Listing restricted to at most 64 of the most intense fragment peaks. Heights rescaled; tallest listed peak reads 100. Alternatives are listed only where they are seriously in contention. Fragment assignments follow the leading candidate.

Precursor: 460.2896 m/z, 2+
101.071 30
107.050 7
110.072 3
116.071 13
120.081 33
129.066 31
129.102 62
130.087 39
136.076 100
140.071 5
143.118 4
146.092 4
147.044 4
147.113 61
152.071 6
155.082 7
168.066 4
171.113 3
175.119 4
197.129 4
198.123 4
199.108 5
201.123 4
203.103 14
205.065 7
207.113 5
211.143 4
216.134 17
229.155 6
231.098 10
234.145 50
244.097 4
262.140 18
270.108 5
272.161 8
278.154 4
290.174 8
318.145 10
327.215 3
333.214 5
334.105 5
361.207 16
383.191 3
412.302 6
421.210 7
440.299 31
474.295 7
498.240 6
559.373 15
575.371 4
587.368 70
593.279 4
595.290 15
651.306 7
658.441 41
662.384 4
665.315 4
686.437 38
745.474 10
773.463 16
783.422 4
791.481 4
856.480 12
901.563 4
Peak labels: 120.081 imm. F | 129.102 y1-H2O | 130.087 y1-NH3 | 147.113 y1 | 216.134 y2-H2O | 234.145 y2 | 327.215 b3 | 333.214 y3 | 412.302 a4 | 440.299 b4 | 559.373 a5 | 587.368 b5 | 658.441 a6 | 686.437 b6 | 745.474 a7 | 773.463 b7
ID: RVAIFVSK 99%
Matched intensity: 52%; Bonds covered: 5 of 7; From protein: Formyltetrahydrofolate deformylase (purU, O34990); Organism: Bacillus subtilis; Precursor neutral mass: 918.565 Da; Order not fixed by the main ion series: R1-A3

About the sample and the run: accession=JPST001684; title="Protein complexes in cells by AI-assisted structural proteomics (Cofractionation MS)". Taxonomy: Bacillus subtilis subsp. subtilis str. 168. Recorded for this sample: strain: 168. The protein sample was treated with trypsin for digestion. MS/MS acquired on Q Exactive.